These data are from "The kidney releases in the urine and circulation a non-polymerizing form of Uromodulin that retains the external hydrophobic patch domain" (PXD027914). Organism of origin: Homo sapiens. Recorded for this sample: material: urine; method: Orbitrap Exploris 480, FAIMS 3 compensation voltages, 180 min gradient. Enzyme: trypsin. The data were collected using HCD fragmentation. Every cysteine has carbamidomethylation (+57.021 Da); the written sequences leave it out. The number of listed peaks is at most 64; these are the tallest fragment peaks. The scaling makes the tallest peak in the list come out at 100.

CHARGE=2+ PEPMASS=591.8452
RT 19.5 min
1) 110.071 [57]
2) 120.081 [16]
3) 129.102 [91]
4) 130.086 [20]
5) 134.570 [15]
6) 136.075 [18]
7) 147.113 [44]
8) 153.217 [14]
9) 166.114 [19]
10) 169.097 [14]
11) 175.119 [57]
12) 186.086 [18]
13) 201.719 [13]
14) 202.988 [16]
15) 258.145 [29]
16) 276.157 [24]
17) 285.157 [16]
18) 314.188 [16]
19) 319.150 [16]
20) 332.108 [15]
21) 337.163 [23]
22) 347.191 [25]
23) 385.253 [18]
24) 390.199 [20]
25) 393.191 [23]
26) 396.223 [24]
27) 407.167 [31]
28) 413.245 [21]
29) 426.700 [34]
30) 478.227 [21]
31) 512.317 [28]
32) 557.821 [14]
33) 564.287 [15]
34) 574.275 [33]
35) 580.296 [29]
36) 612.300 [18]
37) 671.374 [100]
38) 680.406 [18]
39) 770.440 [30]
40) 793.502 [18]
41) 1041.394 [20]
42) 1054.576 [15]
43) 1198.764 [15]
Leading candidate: KGQVVPALNEK (very strong)
Mods: none
Molecular formula: C52H91N15O16
Calculated mass: 1181.6768 Da
Backbone bonds with an ion: 8 of 10
Species: Homo sapiens
Neutral mass: 1181.676 Da
Fragment ions:
y1-H2O	129.102
y1-NH3	130.086
y1	147.113
b2-NH3	169.097
y2-H2O	258.145
y2	276.157
int. GQV	285.157
b3	314.188
y3	390.199
b4-NH3	396.223
b4	413.245
b5	512.317
y6	671.374
b7	680.406
y7	770.440
b8	793.502
y10	1054.576